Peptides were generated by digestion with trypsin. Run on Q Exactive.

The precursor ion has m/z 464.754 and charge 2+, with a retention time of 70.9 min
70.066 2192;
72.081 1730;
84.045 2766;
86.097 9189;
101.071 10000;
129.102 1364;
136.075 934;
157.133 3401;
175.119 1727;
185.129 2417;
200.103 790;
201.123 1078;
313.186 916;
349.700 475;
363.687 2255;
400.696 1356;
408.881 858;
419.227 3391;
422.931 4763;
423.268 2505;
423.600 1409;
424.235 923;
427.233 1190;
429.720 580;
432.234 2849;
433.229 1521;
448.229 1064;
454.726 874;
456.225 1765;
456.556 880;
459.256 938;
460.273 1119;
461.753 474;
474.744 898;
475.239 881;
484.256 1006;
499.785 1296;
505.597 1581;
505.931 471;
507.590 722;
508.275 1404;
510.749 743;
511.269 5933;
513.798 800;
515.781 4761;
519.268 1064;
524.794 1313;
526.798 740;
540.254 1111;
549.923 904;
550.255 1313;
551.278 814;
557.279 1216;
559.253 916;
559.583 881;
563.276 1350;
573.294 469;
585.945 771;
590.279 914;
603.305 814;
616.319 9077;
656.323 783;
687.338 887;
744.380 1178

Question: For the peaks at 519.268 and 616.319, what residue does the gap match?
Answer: Peak-to-peak difference 97.051; matches proline (P), residue mass 97.053.

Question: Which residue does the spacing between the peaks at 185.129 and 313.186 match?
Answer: The distance between the peaks is 128.057, which fits the residue mass of glutamine (Q), 128.059.

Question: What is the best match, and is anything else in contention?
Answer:
  LAQPASWR | almost certain

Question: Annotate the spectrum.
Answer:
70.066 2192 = immonium P;
72.081 1730 = none;
84.045 2766 = immonium Q-NH3;
86.097 9189 = immonium L/I;
101.071 10000 = immonium Q;
129.102 1364 = none;
136.075 934 = none;
157.133 3401 = a2;
175.119 1727 = y1;
185.129 2417 = b2;
200.103 790 = none;
201.123 1078 = none;
313.186 916 = b3;
349.700 475 = none;
363.687 2255 = y6-H2O++;
400.696 1356 = none;
408.881 858 = none;
419.227 3391 = none;
422.931 4763 = none;
423.268 2505 = none;
423.600 1409 = none;
424.235 923 = none;
427.233 1190 = none;
429.720 580 = none;
432.234 2849 = none;
433.229 1521 = none;
448.229 1064 = y3;
454.726 874 = none;
456.225 1765 = none;
456.556 880 = none;
459.256 938 = none;
460.273 1119 = none;
461.753 474 = none;
474.744 898 = none;
475.239 881 = none;
484.256 1006 = none;
499.785 1296 = none;
505.597 1581 = none;
505.931 471 = none;
507.590 722 = none;
508.275 1404 = none;
510.749 743 = none;
511.269 5933 = none;
513.798 800 = none;
515.781 4761 = none;
519.268 1064 = y4;
524.794 1313 = none;
526.798 740 = none;
540.254 1111 = none;
549.923 904 = none;
550.255 1313 = none;
551.278 814 = b6-NH3;
557.279 1216 = none;
559.253 916 = none;
559.583 881 = none;
563.276 1350 = none;
573.294 469 = none;
585.945 771 = none;
590.279 914 = none;
603.305 814 = none;
616.319 9077 = y5;
656.323 783 = none;
687.338 887 = none;
744.380 1178 = y6

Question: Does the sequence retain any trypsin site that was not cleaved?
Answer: None present.

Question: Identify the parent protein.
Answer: Uncharacterized protein (THAPSDRAFT_25182, B8LCU9, Thalassiosira pseudonana), residues 86 to 93.

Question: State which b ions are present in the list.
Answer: b2 and b3.

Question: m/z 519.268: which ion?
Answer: m/z 519.268: y4, the last 4 residues (ASWR), charge 1+.